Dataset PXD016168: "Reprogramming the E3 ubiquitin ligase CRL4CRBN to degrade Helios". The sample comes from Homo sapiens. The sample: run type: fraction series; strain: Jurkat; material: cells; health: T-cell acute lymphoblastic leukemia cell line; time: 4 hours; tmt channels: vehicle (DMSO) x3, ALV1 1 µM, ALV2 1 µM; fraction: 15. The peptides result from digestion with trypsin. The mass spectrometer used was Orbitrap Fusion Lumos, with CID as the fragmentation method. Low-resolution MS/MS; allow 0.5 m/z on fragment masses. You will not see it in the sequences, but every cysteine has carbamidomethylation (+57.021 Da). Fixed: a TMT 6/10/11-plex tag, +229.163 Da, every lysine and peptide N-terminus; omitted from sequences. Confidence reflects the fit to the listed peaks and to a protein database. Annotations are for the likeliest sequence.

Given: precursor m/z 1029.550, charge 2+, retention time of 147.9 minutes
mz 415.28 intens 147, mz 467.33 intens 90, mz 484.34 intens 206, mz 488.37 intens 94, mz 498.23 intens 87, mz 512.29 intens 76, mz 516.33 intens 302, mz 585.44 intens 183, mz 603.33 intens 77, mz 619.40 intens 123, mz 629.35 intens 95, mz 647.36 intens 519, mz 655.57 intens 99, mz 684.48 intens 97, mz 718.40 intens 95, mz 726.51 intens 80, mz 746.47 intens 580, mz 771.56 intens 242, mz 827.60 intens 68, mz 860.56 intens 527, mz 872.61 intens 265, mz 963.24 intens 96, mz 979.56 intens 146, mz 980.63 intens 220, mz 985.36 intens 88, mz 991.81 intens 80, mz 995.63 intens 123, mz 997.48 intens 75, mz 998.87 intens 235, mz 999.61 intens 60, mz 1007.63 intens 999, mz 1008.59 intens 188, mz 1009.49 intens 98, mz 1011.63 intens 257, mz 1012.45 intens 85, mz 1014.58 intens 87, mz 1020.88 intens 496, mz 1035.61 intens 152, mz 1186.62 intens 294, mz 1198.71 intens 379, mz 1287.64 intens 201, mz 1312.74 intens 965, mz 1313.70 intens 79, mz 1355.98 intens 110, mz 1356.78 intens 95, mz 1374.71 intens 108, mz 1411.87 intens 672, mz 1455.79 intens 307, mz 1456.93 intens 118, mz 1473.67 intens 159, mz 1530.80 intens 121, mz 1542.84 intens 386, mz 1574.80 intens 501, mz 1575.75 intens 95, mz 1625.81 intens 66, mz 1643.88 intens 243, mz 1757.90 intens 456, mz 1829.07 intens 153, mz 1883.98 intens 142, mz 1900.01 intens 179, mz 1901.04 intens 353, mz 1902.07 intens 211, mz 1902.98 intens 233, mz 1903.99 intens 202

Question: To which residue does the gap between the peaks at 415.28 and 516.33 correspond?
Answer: The gap comes to 101.05. The residue that fits is threonine (T), residue mass 101.05.

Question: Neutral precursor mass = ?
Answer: 2057.085 Da. Working: subtract the proton mass 1.00728 from the m/z, then multiply by 2.

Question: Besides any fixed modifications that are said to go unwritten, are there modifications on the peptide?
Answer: Modifications to report: none.

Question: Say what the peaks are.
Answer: [(415.28, "b2"), (467.33, "y4-NH3"), (484.34, "y4"), (488.37, "a3"), (498.23, "b3-H2O"), (516.33, "b3"), (585.44, "y5"), (619.40, "a4"), (629.35, "b4-H2O"), (647.36, "b4"), (684.48, "y6"), (718.40, "a5"), (746.47, "b5"), (771.56, "y7"), (860.56, "b6"), (872.61, "y8"), (995.63, "a7"), (1020.88, "precursor-H2O++"), (1035.61, "y9"), (1186.62, "b8"), (1198.71, "y10"), (1287.64, "b9"), (1312.74, "y11"), (1313.70, "y11 isotope"), (1374.71, "b10"), (1411.87, "y12"), (1455.79, "b11-H2O"), (1456.93, "b11-H2O isotope"), (1473.67, "b11"), (1542.84, "y13"), (1574.80, "b12"), (1575.75, "b12 isotope"), (1625.81, "y14-H2O"), (1643.88, "y14"), (1757.90, "y15"), (1883.98, "b15")]

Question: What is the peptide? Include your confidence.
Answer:
1. ANTMVNYYTSVTPVLR	99%

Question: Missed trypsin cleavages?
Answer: The peptide contains none.

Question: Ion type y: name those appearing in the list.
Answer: y4, y5, y6, y7, y8, y9, y10, y11, y12, y13, y14 and y15.